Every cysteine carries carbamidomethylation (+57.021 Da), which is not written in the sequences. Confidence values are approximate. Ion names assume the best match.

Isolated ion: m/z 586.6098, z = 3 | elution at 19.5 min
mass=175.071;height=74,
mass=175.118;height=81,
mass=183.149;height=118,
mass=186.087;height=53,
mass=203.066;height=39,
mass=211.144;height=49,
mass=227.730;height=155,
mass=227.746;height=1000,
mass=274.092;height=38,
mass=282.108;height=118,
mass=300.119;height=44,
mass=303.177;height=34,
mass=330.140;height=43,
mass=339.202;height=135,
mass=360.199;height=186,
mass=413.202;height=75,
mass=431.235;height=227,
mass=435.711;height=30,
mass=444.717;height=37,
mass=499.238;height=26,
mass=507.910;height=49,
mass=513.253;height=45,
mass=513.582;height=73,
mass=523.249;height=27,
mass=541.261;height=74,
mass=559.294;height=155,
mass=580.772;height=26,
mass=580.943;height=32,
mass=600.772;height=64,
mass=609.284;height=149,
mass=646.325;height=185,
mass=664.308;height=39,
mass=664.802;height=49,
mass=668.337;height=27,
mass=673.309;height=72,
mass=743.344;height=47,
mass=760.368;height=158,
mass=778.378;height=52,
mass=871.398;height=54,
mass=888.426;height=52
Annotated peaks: 175.118 -> y1 +R, 303.177 -> y2 +Q, 360.199 -> y3 +G, 431.235 -> y4 +A, 559.294 -> y5 +Q, 646.325 -> y6 +S, 760.368 -> y7 +N, 888.426 -> y8 +Q, 444.717 -> y8 2+, 580.772 -> y11 2+ +SGQ, 609.284 -> y12 2+ +G, 673.309 -> y13 2+ +Q, 778.378 -> y15 2+ +PL, 203.066 -> b2 +DS, 300.119 -> b3 +P, 413.202 -> b4 +L, 541.261 -> b5 +Q, 743.344 -> y7-NH3, 871.398 -> y8-NH3, 435.711 -> y8-H2O 2+, 600.772 -> y12-NH3 2+, 664.308 -> y13-H2O 2+, 664.802 -> y13-NH3 2+, 282.108 -> b3-H2O, 523.249 -> b5-H2O, 175.071 -> a2, 183.149 -> internal PL-CO, 186.087 -> internal QG, 211.144 -> internal PL, 330.140 -> internal QNS, 339.202 -> internal PLQ
Top hit: DSPLQGSGQQNSQAGQR
Certainty: high
Close rivals: n/a
Modified residues: none | Molecular formula: C68H112N26O29 | Mass error: -0.7 ppm | Intensity explained: 64% | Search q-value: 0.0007 | Neutral mass: 1756.808 Da | Residues the ladder does not order: D1-S2, S7-Q9

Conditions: Protein cleavage by trypsin. Note that fragmentation was by HCD.